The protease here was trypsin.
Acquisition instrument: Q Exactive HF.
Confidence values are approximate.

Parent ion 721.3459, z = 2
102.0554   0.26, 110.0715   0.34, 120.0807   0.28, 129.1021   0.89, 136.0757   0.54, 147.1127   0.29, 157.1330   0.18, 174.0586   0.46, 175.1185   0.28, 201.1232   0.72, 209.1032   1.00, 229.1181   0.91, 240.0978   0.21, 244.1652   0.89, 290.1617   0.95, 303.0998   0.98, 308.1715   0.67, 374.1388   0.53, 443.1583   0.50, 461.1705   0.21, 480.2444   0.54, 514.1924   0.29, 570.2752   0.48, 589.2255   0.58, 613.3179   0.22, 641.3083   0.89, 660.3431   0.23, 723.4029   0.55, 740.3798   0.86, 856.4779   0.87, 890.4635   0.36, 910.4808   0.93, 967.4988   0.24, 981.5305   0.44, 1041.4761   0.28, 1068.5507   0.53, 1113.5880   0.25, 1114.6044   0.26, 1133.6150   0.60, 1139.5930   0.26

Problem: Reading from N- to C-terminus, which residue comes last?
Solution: The residue is arginine (R).

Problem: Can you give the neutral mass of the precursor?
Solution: Computed: 1440.677 Da. Method: (m/z − 1.00728) × 2.

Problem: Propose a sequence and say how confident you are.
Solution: [+42.0106]-MEASAGLVAGSHNR, probability 99%

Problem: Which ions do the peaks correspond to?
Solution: 102.06 imm(E) | 110.07 imm(H) | 174.06 b1 | 175.12 y1 | 303.10 b2 | 374.14 b3 | 443.16 b4-H2O | 461.17 b4 | 514.19 b5-H2O | 570.28 y5 | 589.23 b6 | 641.31 y6 | 740.38 y7 | 910.48 y9 | 981.53 y10 | 1068.55 y11 | 1139.59 y12